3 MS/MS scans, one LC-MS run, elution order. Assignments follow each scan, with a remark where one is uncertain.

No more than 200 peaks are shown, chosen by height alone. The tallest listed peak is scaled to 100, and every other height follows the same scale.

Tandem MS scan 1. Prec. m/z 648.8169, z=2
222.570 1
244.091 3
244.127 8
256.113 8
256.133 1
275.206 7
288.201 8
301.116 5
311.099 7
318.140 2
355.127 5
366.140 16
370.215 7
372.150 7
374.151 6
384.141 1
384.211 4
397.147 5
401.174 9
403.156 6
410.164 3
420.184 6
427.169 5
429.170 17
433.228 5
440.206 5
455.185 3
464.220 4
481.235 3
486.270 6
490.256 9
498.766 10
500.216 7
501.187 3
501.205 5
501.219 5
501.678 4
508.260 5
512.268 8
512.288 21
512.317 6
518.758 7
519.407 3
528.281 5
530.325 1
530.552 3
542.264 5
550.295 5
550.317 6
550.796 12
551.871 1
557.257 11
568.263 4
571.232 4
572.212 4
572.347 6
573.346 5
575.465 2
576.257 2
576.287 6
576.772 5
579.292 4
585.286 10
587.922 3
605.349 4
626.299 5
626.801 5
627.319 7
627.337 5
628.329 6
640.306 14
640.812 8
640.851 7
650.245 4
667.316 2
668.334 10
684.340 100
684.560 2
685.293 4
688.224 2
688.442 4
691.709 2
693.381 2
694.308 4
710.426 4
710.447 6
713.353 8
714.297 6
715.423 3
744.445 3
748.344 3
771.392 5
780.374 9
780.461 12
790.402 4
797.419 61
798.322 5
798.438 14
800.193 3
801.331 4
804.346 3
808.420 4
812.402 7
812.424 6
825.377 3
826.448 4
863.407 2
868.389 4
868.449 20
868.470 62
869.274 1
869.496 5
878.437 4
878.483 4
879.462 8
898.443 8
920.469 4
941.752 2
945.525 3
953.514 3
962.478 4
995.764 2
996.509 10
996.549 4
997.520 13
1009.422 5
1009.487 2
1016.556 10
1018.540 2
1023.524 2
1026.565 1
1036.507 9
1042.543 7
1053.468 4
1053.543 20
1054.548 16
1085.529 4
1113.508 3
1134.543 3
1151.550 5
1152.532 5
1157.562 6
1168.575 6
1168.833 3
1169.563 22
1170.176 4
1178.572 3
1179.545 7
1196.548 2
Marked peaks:
- y2+ +LR, 288.201
- y4+ +SH, 512.288
- y5+ +D, 627.319
- y6+ +G, 684.340
- y7+ +L, 797.419
- y8+ +A, 868.470
- y9+ +Q, 996.509
- y9++, 498.766
- y10+ +G, 1053.543
- y11+ +D, 1168.575
- b2+ +(cam)-AD, 244.091
- b3+ +G, 301.116
- b4+ +Q, 429.170
- b5+ +A, 500.216
- b10+, 1009.422
- y6-NH3+, 667.316
- y9-NH3++, 490.256
- y10-NH3+, 1036.507
- y10-NH3++, 518.758
- y11-NH3+, 1151.550
- a4+, 401.174
- parent-NH3++, 640.306
- internal DGQA, 372.150
- internal GDSH, 397.147
- parent-NH3++ M+1, 640.812
- y9+ M+1, 997.520
- y10+ M+1, 1054.548
Proposed sequence: (cam)-ADGQALGDSHLR (prob. 85%); or something else (prob. 15%)
Explained intensity: 42%
Cleavages seen: 9 of 11
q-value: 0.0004
Order taken from the database: S9-H10, L11-R12

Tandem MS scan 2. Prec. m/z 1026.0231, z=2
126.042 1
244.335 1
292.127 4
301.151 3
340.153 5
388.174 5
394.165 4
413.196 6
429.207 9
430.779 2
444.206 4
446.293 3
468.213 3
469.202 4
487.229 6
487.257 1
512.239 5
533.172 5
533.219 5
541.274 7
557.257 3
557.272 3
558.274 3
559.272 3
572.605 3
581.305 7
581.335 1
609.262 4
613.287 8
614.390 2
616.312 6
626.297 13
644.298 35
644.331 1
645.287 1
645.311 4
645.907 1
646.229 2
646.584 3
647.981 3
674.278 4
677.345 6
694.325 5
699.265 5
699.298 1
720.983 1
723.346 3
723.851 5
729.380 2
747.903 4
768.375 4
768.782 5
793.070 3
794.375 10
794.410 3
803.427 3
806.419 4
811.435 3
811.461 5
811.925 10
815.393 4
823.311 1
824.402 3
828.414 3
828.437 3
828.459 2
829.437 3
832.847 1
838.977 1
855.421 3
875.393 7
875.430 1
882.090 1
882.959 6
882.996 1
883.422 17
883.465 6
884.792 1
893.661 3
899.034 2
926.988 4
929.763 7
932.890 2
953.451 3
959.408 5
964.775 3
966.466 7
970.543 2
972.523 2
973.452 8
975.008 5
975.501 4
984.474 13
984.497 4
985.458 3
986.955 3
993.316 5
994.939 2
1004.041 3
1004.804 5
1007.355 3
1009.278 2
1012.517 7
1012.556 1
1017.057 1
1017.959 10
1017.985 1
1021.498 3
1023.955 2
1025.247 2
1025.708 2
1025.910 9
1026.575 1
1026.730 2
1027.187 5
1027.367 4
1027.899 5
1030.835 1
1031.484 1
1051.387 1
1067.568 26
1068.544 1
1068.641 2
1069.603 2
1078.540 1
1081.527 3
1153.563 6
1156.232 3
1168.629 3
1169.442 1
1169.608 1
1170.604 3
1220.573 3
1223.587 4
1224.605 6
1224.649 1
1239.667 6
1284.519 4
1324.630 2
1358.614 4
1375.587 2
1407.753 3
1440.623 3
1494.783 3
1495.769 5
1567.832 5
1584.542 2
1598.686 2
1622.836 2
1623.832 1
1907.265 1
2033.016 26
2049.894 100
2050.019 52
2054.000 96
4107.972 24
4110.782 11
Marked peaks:
- y8+, 828.437
- y11+ +PAA, 1067.568
- y12+ +T, 1168.629
- y13+ +A, 1239.667
- y15+ +PA, 1407.753
- y16+ +S, 1494.783
- y16++, 747.903
- y18+ +GA, 1622.836
- y18++, 811.925
- y20++ +AA, 882.959
- b5+, 429.207
- b7+ +GA, 557.272
- b8+ +S, 644.298
- b11+ +PAA, 883.422
- b12+ +T, 984.474
- b13+ +P, 1081.527
- b15+ +AA, 1223.587
- y8-NH3+, 811.435
- b6-H2O+, 468.213
- b8-H2O+, 626.297
- b9-H2O+, 723.346
- b10-H2O+, 794.375
- b12-H2O+, 966.466
- internal ASAA, 301.151
- y8+ M+1, 829.437
- y20++ M+1, 883.465
- y18+ M+1, 1623.832
Proposed sequence: (cam)-AASAAGASPAATPAAPESGTIPK (prob. 35%); or something else (prob. 65%)

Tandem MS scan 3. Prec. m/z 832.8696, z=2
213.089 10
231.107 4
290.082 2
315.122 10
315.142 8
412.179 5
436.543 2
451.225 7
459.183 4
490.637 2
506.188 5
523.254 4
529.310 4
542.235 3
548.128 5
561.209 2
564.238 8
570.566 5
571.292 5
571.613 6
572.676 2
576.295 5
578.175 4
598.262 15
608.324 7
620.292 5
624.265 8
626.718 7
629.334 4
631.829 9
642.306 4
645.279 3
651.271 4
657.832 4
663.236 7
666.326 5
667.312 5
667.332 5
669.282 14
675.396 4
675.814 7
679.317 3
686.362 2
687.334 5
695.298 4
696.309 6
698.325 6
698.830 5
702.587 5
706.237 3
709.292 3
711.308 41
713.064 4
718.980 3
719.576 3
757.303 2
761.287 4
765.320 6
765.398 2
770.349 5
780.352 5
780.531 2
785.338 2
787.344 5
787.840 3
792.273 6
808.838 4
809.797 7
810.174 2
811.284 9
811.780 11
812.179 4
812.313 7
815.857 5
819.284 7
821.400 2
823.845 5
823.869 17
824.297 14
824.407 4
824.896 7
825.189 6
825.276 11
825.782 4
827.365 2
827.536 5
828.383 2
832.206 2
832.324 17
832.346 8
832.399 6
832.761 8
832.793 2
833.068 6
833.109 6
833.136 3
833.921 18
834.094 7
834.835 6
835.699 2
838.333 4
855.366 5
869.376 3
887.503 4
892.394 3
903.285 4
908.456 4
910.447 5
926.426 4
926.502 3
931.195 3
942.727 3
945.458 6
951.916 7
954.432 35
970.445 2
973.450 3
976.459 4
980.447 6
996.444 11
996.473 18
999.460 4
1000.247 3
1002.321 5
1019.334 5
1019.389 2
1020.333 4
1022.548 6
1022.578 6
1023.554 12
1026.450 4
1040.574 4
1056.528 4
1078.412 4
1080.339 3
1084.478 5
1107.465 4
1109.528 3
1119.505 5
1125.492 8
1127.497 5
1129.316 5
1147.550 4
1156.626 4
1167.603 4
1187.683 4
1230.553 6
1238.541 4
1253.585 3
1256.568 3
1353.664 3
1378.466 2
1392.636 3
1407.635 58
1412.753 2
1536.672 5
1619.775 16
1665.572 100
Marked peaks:
- y4+, 564.238
- y5+ +F, 711.308
- y7+ +WV, 996.473
- y8+ +E, 1125.492
- y10++ +PQ, 675.814
- y11+ +G, 1407.635
- y12+ +E, 1536.672
- b4+, 412.179
- b6+ +QE, 669.282
- b7+ +W, 855.366
- b8+ +V, 954.432
- b6-H2O+, 651.271
- b7-NH3+, 838.333
- b9-NH3+, 1084.478
- a7+, 827.365
- parent-H2O++, 823.869
Proposed sequence: (cam)-AEGPQEWVFQEC(cam)K (prob. 85%); or something else (prob. 15%)
Explained intensity: 22%
Cleavages seen: 9 of 12
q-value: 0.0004
Order taken from the database: Q10-K13

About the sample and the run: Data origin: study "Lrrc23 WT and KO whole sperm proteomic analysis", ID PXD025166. Sampled organism(s): Mus musculus. Conditions of this sample: material: sperm; genotype: wild type; extract: urea lysate, trypsin digest. Enzyme used for proteolysis: trypsin. Instrument | timsTOF Pro.